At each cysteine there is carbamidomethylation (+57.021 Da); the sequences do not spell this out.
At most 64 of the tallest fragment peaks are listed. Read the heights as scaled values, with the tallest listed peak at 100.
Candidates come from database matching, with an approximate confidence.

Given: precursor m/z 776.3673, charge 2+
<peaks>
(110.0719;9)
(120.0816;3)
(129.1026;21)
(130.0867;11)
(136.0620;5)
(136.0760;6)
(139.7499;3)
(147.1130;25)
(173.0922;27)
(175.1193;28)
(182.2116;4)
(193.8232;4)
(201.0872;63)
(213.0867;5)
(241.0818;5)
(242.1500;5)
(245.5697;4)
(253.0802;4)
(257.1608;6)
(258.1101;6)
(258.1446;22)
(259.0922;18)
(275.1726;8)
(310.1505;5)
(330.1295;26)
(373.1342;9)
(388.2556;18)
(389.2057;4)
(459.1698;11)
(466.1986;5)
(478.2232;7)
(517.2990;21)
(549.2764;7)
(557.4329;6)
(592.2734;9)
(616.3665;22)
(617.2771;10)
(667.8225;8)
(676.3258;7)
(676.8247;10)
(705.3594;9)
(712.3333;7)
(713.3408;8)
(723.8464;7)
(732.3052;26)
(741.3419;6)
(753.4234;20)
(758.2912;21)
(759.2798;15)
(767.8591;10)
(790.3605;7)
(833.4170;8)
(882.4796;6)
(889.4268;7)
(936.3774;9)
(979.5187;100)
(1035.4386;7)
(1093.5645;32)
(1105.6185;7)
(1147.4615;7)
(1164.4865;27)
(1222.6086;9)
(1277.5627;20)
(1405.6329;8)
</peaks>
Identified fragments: 147.1130 = y1 +K; 275.1726 = y2 +Q; 388.2556 = y3 +I; 517.2990 = y4 +E; 616.3665 = y5 +V; 753.4234 = y6 +H; 882.4796 = y7 +E; 979.5187 = y8 +P; 1093.5645 = y9 +N; 1222.6086 = y10 +E; 676.3258 = y11^2 +E; 201.0872 = b2 +AE; 330.1295 = b3 +E; 459.1698 = b4 +E; 936.3774 = b8; 1035.4386 = b9 +V; 1164.4865 = b10 +E; 1277.5627 = b11 +I; 1405.6329 = b12 +Q; 129.1026 = y1-H2O; 130.0867 = y1-NH3; 257.1608 = y2-H2O; 258.1446 = y2-NH3; 667.8225 = y11-NH3^2; 1147.4615 = b10-NH3; 173.0922 = a2; 767.8591 = prec-NH3^2; 241.0818 = internal EE-H2O; 242.1500 = internal IQ; 259.0922 = internal EE; 373.1342 = internal EEN; 592.2734 = internal PEHVE; 705.3594 = internal PEHVEI; 110.0719 = imm H; 676.8247 = y11^2 iso1
Proposed sequence: AEEENPEHVEIQK
ID confidence: confident, 99%
Other possibilities: none
Elemental formula: C65H102N18O26 | Calculated mass: 1550.7213 Da | Mass error: -0.8 ppm | Share of listed intensity explained: 73% | Bonds covered: 11 of 12 | Observed mass: 1550.720 Da

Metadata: The sample was obtained from Homo sapiens. Recorded for this sample: run type: fraction series; strain: Hep3B; material: cells; health: hepatocellular carcinoma; method: Q Exactive, data-dependent LC-MS/MS; fraction: fraction 4. Which fragmentation method? HCD.